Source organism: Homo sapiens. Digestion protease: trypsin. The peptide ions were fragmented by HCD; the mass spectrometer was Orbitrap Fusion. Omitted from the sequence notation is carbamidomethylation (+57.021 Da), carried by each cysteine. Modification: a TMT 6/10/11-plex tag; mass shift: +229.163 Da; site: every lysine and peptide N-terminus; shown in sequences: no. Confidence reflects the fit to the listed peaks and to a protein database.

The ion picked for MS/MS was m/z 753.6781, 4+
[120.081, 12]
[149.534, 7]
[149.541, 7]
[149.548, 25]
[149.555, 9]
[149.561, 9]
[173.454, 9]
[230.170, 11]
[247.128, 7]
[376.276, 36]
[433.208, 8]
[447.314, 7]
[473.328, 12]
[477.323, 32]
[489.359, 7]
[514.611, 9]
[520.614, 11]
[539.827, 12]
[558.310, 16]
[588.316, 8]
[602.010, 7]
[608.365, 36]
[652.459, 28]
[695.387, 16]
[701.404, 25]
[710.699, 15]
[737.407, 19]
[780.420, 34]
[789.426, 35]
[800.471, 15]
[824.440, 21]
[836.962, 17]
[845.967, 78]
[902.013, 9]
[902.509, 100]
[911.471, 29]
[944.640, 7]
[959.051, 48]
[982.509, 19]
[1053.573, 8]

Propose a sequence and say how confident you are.
ASELDKDTASTIILLASSEMTK
Certainty: firm

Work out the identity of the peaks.
y1 at 376.276 | y2 at 477.323 | y3 at 608.365 | y4 at 737.407 | y5 at 824.440 | y6 at 911.471 | y7 at 982.509 | b9++ at 695.387 | b11++ at 789.426 | b12++ at 845.967 | b13++ at 902.509 | b14++ at 959.051 | b11-H2O++ at 780.420 | b12-H2O++ at 836.962 | internal DKD at 588.316 | internal LDKD at 701.404 | intact tag at 230.170

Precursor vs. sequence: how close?
Error +3.9 ppm vs. calculated m/z 753.6752.

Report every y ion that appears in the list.
y1, y2, y3, y4, y5, y6 and y7.

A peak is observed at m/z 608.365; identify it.
The peak at m/z 608.365 is the ion y3, which here means the last 3 residues (MTK), charge 1+.